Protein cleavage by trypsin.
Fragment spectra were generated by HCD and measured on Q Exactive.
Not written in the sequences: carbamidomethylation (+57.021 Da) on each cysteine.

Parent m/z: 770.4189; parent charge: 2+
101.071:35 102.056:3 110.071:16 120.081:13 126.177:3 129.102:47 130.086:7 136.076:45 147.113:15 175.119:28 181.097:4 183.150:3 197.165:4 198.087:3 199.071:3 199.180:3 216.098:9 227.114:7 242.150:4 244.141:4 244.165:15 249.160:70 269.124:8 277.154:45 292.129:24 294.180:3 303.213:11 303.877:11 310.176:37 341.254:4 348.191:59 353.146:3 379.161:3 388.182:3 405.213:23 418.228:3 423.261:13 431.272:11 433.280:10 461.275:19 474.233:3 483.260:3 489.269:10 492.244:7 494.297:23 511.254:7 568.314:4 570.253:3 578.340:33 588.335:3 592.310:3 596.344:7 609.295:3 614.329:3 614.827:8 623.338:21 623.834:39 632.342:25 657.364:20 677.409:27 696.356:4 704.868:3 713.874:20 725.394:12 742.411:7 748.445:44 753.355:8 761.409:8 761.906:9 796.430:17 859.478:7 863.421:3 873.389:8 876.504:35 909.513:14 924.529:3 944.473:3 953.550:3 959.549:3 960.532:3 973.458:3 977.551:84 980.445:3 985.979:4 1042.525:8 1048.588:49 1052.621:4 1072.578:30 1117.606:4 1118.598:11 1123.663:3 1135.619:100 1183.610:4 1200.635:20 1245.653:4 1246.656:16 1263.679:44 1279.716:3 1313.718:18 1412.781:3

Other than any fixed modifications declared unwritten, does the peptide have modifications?
No modifications to list.

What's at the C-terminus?
Arginine, written R.

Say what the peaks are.
m/z 175.119: y1 +R
m/z 303.213: y2 +K
m/z 431.272: y3 +Q
m/z 578.340: y4 +F
m/z 677.409: y5 +V
m/z 748.445: y6 +A
m/z 876.504: y7 +Q
m/z 977.551: y8 +T
m/z 1048.588: y9 +A
m/z 1135.619: y10 +S
m/z 568.314: y10(2+)
m/z 1263.679: y11 +Q
m/z 632.342: y11(2+)
m/z 713.874: y12(2+) +Y
m/z 277.154: b2 +LY
m/z 405.213: b3 +Q
m/z 492.244: b4 +S
m/z 863.421: b8
m/z 859.478: y7-17
m/z 959.549: y8-18
m/z 960.532: y8-17
m/z 1117.606: y10-18
m/z 1118.598: y10-17
m/z 1246.656: y11-17
m/z 623.338: y11-18(2+)
m/z 623.834: y11-17(2+)
m/z 704.868: y12-18(2+)
m/z 388.182: b3-17
m/z 474.233: b4-18
m/z 249.160: a2
m/z 761.409: prec-18(2+)
m/z 761.906: prec-17(2+)
m/z 198.087: int. QS-18
m/z 216.098: int. QS
m/z 292.129: int. YQ
m/z 379.161: int. YQS
m/z 101.071: Imm-Q
m/z 120.081: Imm-F
m/z 136.076: Imm-Y

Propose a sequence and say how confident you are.
1. LYQSATQAVFQKR 0.99
Likely interfering peptide: KVIQYLAHVASSPK, charge 2, m/z 770.95; its peaks: y1 147.113, y2 244.165, b3 341.254, y4 418.228, y5 489.269, y6 588.335, y7 725.394, y8 796.430, y9 909.513, b8 953.550, b9 1052.621, y10 1072.578, b10 1123.663, y11 1200.635, y12 1313.718, y13 1412.781